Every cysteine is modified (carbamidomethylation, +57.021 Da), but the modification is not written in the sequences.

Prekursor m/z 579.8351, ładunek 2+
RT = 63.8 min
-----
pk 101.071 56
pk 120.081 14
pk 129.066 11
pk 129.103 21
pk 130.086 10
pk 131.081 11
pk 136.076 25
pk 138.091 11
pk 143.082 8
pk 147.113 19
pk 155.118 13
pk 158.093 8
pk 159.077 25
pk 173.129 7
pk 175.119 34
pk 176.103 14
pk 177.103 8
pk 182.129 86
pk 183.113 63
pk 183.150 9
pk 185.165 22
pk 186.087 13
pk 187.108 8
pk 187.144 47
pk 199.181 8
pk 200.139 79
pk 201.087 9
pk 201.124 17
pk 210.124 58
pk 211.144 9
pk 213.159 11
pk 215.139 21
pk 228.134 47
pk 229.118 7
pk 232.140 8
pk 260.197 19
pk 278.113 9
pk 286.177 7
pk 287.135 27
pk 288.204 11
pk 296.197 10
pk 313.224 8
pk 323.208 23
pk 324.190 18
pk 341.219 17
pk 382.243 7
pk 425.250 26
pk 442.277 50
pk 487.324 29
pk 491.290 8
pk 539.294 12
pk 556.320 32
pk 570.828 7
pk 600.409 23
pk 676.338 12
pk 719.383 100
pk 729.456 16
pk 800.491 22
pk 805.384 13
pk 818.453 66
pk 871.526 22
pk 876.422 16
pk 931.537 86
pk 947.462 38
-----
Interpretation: QVIVYNPLGR
Estimated probability: 99%
Next best: none
Formula: C53H87N15O14 | Theoretical neutral mass: 1157.6557 Da | Mass error: -0.0 ppm | From protein: Lysosomal alpha-mannosidase (MAN2B1, O00754) | Position in protein: 511-520 | Species: Homo sapiens | Precursor neutral mass: 1157.656 Da | Order not shown by the fragments: Q1-V2, P7-L8
Ion assignments: 101.071 = a1; 136.076 = immonium Y; 158.093 = y1-NH3; 175.119 = y1; 183.150 = PL-CO internal; 185.165 = VI-CO internal; 200.139 = a2; 210.124 = b2-H2O; 211.144 = PL internal; 213.159 = VI internal; 228.134 = b2; 232.140 = y2; 278.113 = YN internal; 313.224 = a3; 323.208 = b3-H2O; 324.190 = b3-NH3; 341.219 = b3; 425.250 = y4-NH3; 442.277 = y4; 539.294 = y5-NH3; 556.320 = y5; 570.828 = parent-H2O^2+; 719.383 = y6; 818.453 = y7; 931.537 = y8

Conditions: Biological source: Homo sapiens. The study characterises protein phosphorylation changes in human primary macrophages infected with influenza A virus (H3N2 Udorn) for 6 hours, compared with uninfected cells. Digested lysates were fractionated by strong cation exchange, and the fractions were phosphopeptide-enriched and analysed by LC-MS/MS. HEPES/NP-40 lysis, reduction, alkylation, in-solution trypsin digestion, C18 desalting, SCX fractionation, Fe-IMAC phosphopeptide enrichment; EASY-nLC C18 nano-LC on a Q Exactive, positive-mode DDA top-10 HCD, 110 min gradient. Sample details: material: primary macrophages; treatment: uninfected; time: 6 h; extract: phosphopeptide enrichment (iron affinity); method: Q Exactive positive DDA top10 HCD, 110 min gradient. The fragments were produced by HCD.